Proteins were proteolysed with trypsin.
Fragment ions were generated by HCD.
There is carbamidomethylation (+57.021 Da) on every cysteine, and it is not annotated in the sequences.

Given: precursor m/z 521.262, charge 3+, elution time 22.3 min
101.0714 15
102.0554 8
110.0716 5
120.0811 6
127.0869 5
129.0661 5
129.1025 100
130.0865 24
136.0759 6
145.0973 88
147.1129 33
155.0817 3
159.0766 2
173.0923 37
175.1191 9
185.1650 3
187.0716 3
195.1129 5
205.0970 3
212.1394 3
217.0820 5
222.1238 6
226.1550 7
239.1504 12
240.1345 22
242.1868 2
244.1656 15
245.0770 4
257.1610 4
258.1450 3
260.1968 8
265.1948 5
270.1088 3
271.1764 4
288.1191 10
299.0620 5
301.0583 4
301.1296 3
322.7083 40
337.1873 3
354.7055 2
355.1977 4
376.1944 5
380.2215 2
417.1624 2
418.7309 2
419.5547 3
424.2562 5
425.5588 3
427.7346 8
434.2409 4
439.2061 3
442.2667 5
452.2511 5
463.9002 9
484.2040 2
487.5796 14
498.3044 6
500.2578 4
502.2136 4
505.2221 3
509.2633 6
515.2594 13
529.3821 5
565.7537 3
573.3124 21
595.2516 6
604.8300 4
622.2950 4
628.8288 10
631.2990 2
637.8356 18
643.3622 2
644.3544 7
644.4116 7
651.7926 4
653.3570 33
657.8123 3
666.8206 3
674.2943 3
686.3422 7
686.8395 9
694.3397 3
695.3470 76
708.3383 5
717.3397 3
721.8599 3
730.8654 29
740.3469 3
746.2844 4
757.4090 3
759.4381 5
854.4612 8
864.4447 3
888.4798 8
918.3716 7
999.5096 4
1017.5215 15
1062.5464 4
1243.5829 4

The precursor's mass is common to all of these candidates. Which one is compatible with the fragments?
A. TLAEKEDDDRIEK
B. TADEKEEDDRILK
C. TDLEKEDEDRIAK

Option B. Matched b and y fragment ions: 3 for A, 23 for B and 4 for C.

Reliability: almost certain, 99%
Annotation: E immonium 102.0554, y1-H2O 129.1025, y1-NH3 130.0865, a2 145.0973, y1 147.1129, b2-H2O 155.0817, int AD-CO 159.0766, b2 173.0923, int AD 187.0716, int DE-CO 217.0820, int EK-H2O 240.1345, y2-H2O 242.1868, int DE 245.0770, int EK 258.1450, y2 260.1968, y4++ 265.1948, b3-H2O 270.1088, b3 288.1191, y5++ 322.7083, y6++ 380.2215, b4 417.1624, y10+++ 425.5588, y11+++ 463.9002, y12+++ 487.5796, int DRIL 498.3044, y8-H2O++ 500.2578, int DEKE 502.2136, y8++ 509.2633, precursor-H2O+++ 515.2594, y4 529.3821, y9++ 573.3124, b10++ 595.2516, y10-H2O++ 628.8288, y10++ 637.8356, y5 644.4116, b11++ 651.7926, b6 674.2943, y11-H2O++ 686.3422, y11-NH3++ 686.8395, y11++ 695.3470, b12++ 708.3383, y12-H2O++ 721.8599, y12++ 730.8654, y6 759.4381, y7 888.4798, b8 918.3716, y8-H2O 999.5096, y8 1017.5215